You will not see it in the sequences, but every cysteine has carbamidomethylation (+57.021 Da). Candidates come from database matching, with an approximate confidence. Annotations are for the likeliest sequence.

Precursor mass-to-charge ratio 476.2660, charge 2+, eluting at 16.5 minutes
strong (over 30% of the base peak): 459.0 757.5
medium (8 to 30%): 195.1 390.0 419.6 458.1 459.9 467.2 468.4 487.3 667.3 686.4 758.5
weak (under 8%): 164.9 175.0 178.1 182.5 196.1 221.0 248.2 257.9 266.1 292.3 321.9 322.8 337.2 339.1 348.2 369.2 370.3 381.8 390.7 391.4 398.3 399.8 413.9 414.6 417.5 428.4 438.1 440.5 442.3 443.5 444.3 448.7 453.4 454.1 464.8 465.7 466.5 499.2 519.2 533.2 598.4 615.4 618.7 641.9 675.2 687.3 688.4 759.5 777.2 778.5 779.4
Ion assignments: 175.0 y1, 195.1 b2, 248.2 b3-18, 266.1 b3, 337.2 b4, 467.2 precursor-18^2, 487.3 y4, 615.4 y5, 686.4 y6, 687.3 y6 isotope, 757.5 y7, 758.5 y7 isotope
Possible sequences:
  GHAAQQAIR - 99%
Molecular formula: C39H66N16O12; Matched intensity: 25%; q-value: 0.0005

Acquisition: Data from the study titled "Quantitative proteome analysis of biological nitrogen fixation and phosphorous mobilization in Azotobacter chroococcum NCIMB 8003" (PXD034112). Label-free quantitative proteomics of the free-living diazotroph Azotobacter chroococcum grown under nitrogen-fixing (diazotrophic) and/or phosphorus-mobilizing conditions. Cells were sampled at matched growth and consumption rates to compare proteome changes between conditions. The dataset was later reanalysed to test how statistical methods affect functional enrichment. Experimental condition: organism: Azotobacter chroococcum; strain: NCIMB 8003; material: cells. Proteolysis: trypsin. The instrument was Orbitrap Fusion, and the fragmentation method was CID. Low-resolution MS/MS; allow 0.5 m/z on fragment masses.